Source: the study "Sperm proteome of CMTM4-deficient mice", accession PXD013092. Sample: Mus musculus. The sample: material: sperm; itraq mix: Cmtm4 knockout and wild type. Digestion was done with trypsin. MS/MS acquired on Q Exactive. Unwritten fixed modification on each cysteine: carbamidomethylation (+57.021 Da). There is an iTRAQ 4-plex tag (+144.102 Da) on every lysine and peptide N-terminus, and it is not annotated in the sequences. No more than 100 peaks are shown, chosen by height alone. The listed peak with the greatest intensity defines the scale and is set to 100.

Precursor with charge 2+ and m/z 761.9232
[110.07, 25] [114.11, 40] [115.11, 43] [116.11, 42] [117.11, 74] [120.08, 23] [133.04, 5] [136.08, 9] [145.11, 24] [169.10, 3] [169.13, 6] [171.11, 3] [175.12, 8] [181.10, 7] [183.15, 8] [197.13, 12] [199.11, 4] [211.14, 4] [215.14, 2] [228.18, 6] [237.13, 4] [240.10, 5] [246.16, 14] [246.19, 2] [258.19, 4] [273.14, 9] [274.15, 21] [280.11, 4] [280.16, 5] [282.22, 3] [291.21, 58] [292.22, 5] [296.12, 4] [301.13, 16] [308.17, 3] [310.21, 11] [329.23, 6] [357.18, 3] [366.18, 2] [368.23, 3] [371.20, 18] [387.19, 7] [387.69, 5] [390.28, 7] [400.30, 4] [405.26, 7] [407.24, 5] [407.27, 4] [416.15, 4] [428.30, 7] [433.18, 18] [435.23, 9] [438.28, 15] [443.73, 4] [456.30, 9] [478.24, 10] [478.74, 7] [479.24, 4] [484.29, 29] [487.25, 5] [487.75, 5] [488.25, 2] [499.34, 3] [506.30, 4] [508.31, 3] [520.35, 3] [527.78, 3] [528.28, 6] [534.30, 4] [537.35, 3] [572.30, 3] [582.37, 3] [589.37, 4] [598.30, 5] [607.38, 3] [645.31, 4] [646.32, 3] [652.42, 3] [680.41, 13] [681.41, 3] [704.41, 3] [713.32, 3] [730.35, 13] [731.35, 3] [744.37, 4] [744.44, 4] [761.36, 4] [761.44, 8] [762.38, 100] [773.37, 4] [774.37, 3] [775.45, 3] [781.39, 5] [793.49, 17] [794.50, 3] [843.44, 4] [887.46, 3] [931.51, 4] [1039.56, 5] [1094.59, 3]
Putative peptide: EPIPVLPTVHYN
Confidence: high
Calculated mass: 1521.8313 Da | Share of listed intensity explained: 49% | Bonds covered: 7 of 11 | Taxon: Mus musculus | Observed mass: 1521.832 Da | Cleavage: one end was not made by the enzyme
Fragment ions: 117.11 (tag reporter); 115.11 (tag reporter); 116.11 (tag reporter); 114.11 (tag reporter); 484.29 (b3); 110.07 (immonium H); 145.11 (cleaved tag); 274.15 (b1); 433.18 (y3); 371.20 (b2); 793.49 (b6); 246.16 (a1); 680.41 (b5); 730.35 (y6); 310.21 (int. IPV); 435.23 (int. PTVH); 456.30 (a3); 136.08 (immonium Y); 1039.56 (y9); 598.30 (int. PTVHY); 407.27 (int. PIPV); 843.44 (y7); 416.15 (y3-NH3); 296.12 (y2); 794.50 (b6+i); 508.31 (int. PVLPT); 681.41 (b5+i); 607.38 (int. PVLPTV); 731.35 (y6+i); 713.32 (y6-NH3); 520.35 (int. PIPVL); 652.42 (a5)